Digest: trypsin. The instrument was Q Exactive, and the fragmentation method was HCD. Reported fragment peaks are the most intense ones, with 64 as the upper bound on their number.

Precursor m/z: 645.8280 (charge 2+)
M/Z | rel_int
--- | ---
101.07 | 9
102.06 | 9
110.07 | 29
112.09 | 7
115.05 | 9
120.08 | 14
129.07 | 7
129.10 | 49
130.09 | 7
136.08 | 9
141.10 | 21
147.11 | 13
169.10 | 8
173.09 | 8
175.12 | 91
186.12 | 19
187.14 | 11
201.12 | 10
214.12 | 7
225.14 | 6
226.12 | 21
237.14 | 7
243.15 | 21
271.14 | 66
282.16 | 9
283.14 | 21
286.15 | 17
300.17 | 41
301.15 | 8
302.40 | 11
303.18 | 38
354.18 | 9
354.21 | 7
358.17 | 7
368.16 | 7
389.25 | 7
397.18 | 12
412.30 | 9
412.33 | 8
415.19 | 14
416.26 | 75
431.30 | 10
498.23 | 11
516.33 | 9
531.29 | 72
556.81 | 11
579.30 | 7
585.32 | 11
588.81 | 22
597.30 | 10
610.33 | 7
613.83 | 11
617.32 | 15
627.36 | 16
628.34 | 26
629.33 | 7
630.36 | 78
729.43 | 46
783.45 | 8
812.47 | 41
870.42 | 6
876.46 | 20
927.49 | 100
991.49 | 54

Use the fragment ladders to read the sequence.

The precursor has m/z 645.8280 and charge 2+, which gives a neutral mass of 1289.641 Da.

We read the y series from the C-terminus, starting from water plus a proton (19.018):
y1 175.12: +156.10 = R
y2 303.18: +128.06 = Q
y3 416.26: +113.08 = L/I
y4 531.29: +115.03 = D
y5 630.36: +99.07 = V
y6 729.43: +99.07 = V
y7 876.46: +147.03 = M(+15.99)
y8 991.49: +115.03 = D
Beyond the last y ion, up to the whole peptide (MH+): 299.16 = maybe L/I + W; order not shown

b ladder, starting at 1.007 for a proton, read from the N-terminus:
b2 300.17: +299.16 = maybe L/I + W; order not shown
b3 415.19: +115.02 = D

So far the sequence reads {299.16}DM(+15.99)VVDLQR, with masses in place of the unread parts. I and L are not distinguished.

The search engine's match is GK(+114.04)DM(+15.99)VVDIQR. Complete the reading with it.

- GK(+114.04): calculated 299.159, observed 299.16
Its calculated mass is 1289.640 Da, and the precursor gives 1289.641.

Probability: 99%
Fragment matches: y1 +R (175.12) | y2 +Q (303.18) | y3 +I (416.26) | y4 +D (531.29) | y5 +V (630.36) | y6 +V (729.43) | y7 +M(+15.99) (876.46) | y8 +D (991.49) | y9 2+ +K(+114.04) (617.32) | b2 +GK(+114.04) (300.17) | b3 +D (415.19) | y2-NH3 (286.15) | y7-CH4SO (812.47) | y8-CH4SO (927.49) | y9-CH4SO 2+ (585.32) | b2-H2O (282.16) | b2-NH3 (283.14) | b3-H2O (397.18) | b4-CH4SO (498.23) | b5-CH4SO (597.30) | parent-CH4SO 2+ (613.83) | internal K(+114.04)D (358.17) | imm. Q (101.07) | imm. R-NH3 (112.09)